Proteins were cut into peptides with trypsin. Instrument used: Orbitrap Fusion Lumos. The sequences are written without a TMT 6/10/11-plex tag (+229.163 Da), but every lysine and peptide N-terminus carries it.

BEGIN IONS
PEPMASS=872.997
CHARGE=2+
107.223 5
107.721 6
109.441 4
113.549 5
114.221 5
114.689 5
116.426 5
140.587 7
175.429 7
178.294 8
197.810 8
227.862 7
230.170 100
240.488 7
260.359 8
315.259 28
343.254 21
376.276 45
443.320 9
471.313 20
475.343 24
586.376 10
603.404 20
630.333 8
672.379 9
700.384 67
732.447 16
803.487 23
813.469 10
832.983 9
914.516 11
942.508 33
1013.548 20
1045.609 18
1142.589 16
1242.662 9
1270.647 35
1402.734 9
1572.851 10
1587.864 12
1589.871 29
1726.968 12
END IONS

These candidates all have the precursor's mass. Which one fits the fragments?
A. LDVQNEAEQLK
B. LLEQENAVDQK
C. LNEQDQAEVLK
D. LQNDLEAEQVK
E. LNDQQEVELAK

D - LQNDLEAEQVK.

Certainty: 99%
Ions assigned: 230.170 is tag ion, 315.259 is a1, 343.254 is b1, 376.276 is y1, 443.320 is a2, 471.313 is b2, 475.343 is y2, 586.376 is y3-NH3, 603.404 is y3, 700.384 is b4, 732.447 is y4, 803.487 is y5, 813.469 is b5, 914.516 is y6-H2O, 942.508 is b6, 1013.548 is b7, 1045.609 is y7, 1142.589 is b8, 1270.647 is b9, 1402.734 is y10